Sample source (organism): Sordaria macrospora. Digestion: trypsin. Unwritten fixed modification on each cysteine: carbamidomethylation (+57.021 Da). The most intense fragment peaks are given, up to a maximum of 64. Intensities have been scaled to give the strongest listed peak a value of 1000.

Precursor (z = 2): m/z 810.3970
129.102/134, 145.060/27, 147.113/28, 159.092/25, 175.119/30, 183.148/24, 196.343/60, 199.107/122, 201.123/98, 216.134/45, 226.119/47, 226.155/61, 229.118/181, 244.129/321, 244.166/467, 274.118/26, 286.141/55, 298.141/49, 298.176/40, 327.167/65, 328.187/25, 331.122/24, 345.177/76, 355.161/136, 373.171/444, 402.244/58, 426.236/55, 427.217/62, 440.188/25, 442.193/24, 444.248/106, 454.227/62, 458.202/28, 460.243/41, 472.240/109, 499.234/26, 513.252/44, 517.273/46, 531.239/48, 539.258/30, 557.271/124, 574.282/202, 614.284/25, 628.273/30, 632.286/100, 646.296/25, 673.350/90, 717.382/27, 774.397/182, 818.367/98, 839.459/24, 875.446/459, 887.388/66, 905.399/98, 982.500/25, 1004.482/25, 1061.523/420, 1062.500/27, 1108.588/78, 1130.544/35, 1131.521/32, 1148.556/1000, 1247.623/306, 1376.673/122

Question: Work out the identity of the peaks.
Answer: 147.113 is y1 +K | 244.166 is y2 +P | 460.243 is y4 +TD | 574.282 is y5 +N | 673.350 is y6 +V | 774.397 is y7 +T | 875.446 is y8 +T | 1061.523 is y9 +W | 1148.556 is y10 +S | 1247.623 is y11 +V | 1376.673 is y12 +E | 145.060 is b2 +SG | 244.129 is b3 +V | 373.171 is b4 +E | 472.240 is b5 +V | 129.102 is y1-H2O | 226.155 is y2-H2O | 1130.544 is y10-H2O | 1131.521 is y10-NH3 | 226.119 is b3-H2O | 355.161 is b4-H2O | 454.227 is b5-H2O | 216.134 is a3 | 345.177 is a4 | 201.123 is internal TV | 229.118 is internal VE | 274.118 is internal SW | 286.141 is internal GVE | 328.187 is internal VEV | 331.122 is internal NTD | 159.092 is immonium W

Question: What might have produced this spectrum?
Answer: SGVEVSWTTVNTDPK, 99%